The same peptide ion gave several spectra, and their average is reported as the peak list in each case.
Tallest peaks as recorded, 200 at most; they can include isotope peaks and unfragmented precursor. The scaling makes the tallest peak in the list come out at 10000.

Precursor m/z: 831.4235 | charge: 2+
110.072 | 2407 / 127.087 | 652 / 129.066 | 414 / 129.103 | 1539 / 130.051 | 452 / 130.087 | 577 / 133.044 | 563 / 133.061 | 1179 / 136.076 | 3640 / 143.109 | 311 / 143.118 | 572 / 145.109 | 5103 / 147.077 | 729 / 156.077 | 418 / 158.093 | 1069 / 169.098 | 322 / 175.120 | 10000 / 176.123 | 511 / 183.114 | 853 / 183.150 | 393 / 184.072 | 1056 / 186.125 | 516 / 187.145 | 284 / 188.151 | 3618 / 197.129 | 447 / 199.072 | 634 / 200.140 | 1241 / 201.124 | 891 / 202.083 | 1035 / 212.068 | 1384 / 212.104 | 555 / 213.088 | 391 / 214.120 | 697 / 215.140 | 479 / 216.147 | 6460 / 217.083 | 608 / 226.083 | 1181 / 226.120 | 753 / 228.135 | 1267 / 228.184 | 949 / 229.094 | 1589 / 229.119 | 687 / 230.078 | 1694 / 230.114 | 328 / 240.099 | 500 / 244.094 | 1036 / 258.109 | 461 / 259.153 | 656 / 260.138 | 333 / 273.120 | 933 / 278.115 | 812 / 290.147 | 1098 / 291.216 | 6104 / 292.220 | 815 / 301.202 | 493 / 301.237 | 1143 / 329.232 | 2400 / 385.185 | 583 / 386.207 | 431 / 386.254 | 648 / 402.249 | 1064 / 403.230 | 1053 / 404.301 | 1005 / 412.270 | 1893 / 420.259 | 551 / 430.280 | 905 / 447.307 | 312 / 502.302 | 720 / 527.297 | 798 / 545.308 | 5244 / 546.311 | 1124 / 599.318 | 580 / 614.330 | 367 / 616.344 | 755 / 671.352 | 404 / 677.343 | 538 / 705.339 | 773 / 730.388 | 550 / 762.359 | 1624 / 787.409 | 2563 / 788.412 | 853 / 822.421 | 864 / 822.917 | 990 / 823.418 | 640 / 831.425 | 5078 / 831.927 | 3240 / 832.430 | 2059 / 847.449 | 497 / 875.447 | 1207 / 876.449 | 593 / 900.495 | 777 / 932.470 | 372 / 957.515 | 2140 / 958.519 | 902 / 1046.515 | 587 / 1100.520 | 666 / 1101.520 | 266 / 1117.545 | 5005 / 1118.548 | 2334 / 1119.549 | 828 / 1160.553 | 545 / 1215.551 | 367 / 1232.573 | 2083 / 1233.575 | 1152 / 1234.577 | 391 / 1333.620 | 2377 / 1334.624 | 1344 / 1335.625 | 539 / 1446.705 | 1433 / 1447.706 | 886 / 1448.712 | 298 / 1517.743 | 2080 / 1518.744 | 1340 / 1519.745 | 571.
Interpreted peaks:
133.044,imm. C(cam)
145.109,tag ion
158.093,y1-NH3+
175.120,y1+
176.123,y1+ M+1
186.125,NV-CO internal
187.145,LT-CO internal
188.151,a1+
197.129,LT-H2O internal
199.072,TD-H2O internal
201.124,ID-CO internal
214.120,NV internal
215.140,LT internal
216.147,b1+
217.083,TD internal
228.135,GLG internal
229.094,NN internal
229.119,ID internal
273.120,y2-NH3+
290.147,y2+
301.237,a2+
329.232,b2+
385.185,GNNV internal
386.207,y3-NH3+
403.230,y3+
412.270,b3-H2O+
430.280,b3+
502.302,y4+
527.297,b4-H2O+
545.308,b4+
546.311,b4+ M+1
599.318,y5-NH3+
616.344,y5+
677.343,a5+
705.339,b5+
730.388,y6+
762.359,b6+
787.409,y7+
788.412,y7+ M+1
822.421,precursor-H2O++
822.917,precursor-NH3++
823.418,precursor-NH3++ M+1
831.425,precursor++
831.927,precursor++ M+1
832.430,precursor++ M+2
847.449,a7+
875.447,b7+
876.449,b7+ M+1
900.495,y8+
932.470,b8+
957.515,y9+
958.519,y9+ M+1
1046.515,b9+
1100.520,y10-NH3+
1101.520,y10-NH3+ M+1
1117.545,y10+
1118.548,y10+ M+1
1119.549,y10+ M+2
1160.553,b10+
1215.551,y11-NH3+
1232.573,y11+
1233.575,y11+ M+1
1234.577,y11+ M+2
1333.620,y12+
1334.624,y12+ M+1
1335.625,y12+ M+2
1446.705,y13+
1447.706,y13+ M+1
1448.712,y13+ M+2
Best candidate: (itraq4)-ALTDC(cam)GLGNNVIDR [secure, 99%]
Monoisotopic mass: 1660.8325 Da
Share of listed intensity explained: 70%
Bond coverage: 13 of 13
Protein match: Falcilysin (FLN, Q76NL8)

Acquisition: The biological material was derived from Plasmodium falciparum. The fragments were produced by HCD.